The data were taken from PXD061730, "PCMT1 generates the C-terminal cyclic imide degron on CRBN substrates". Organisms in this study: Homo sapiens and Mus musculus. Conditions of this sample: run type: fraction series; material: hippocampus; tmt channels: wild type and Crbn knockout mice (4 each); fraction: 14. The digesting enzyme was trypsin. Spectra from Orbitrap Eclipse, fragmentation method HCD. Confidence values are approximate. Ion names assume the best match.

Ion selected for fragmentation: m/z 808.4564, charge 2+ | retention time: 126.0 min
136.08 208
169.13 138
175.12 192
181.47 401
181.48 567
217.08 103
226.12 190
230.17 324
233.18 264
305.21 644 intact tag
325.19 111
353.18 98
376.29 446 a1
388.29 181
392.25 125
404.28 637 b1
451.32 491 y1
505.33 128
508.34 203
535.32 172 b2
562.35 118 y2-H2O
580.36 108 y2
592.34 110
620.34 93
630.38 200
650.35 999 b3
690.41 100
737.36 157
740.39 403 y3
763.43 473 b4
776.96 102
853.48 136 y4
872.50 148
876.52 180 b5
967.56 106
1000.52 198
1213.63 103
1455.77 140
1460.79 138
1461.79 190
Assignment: [+304.2071]-VMDLIC[+57.0215]EK[+304.2071]
Conf.: almost certain
Formula: C58[13C]14H124N12[15N]4O20S2
Calculated mass: 1614.8970 Da
Backbone bonds with an ion: 7 of 7
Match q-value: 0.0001